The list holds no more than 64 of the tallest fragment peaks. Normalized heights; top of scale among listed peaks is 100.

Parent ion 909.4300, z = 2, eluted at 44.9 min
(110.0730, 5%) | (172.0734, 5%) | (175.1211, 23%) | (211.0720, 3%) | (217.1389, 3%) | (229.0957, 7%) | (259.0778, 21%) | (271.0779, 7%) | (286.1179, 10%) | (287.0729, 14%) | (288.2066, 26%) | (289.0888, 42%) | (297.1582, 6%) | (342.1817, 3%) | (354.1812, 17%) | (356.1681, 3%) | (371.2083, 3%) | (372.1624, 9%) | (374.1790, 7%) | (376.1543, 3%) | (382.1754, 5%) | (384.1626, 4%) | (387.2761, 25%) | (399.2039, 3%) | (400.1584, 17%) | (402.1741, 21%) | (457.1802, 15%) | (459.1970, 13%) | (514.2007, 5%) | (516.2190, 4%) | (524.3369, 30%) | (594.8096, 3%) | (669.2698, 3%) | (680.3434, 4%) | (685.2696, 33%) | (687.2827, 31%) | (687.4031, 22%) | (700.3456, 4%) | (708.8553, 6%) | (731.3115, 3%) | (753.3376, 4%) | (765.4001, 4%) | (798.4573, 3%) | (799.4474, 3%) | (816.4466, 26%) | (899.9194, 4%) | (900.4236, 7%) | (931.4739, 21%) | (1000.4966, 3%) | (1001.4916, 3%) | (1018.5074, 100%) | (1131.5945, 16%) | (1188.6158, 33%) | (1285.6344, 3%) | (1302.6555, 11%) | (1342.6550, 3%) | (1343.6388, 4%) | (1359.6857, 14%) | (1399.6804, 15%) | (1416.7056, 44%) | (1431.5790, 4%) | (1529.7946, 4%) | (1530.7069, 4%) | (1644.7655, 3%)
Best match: (ac)-DMLGGNGISDEYHVIR (prob. 0.90)
Mods: acetylation on the N-terminus; Chemical formula: C77H120N22O27S; Error: +2.2 ppm; Explained intensity: 75%; Bonds covered: 14 of 15; From protein: Glutaryl-CoA dehydrogenase, mitochondrial (GCDH, Q92947); Protein positions: 387-402; Measured neutral mass: 1816.845 Da; Order not shown by the fragments: D1-M2
Annotation:
110.07,imm. H
172.07,internal GN
175.12,y1
229.10,internal GGN
271.08,b2-H2O
286.12,internal GGNG
288.21,y2
289.09,b2
342.18,internal LGGN
374.18,a3
384.16,b3-H2O
387.28,y3
402.17,b3
459.20,b4
516.22,b5
524.34,y4
594.81,y10++
669.27,b7-H2O
680.34,y12++
687.28,b7
687.40,y5
700.35,y13-NH3++
708.86,y13++
765.40,y14++
816.45,y6
931.47,y7
1000.50,y8-H2O
1001.49,y8-H2O M+1
1018.51,y8
1131.59,y9
1188.62,y10
1285.63,y11-NH3
1302.66,y11
1342.66,y12-NH3
1359.69,y12
1399.68,y13-NH3
1416.71,y13
1529.79,y14

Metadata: organism=Homo sapiens. Protease: trypsin. Fragmentation by HCD.